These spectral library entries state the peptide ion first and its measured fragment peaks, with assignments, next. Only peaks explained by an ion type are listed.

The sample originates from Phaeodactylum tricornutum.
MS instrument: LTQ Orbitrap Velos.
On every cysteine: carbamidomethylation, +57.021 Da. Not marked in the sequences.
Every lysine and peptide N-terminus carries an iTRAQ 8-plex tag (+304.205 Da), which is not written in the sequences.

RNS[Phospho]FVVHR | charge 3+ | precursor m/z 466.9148
110.07 [2632](Imm-H) 112.09 [446](Imm-R-17) 158.09 [307](y1-17) 175.12 [3811](y1) 231.16 [803](b1^2) 288.18 [581](b2^2)
295.15 [482](y2-17) 312.18 [620](y2) 322.69 [1830](b3-98^2) 396.22 [859](b4-98^2) 411.24 [1218](y3) 434.25 [9999](prec-98^3)
445.76 [796](b5-98^2) 495.29 [660](b6-98^2) 510.31 [931](y4) 657.38 [1168](y5) 726.40 [311](y6-98) 890.51 [249](b5-98)
Match confidence: very strong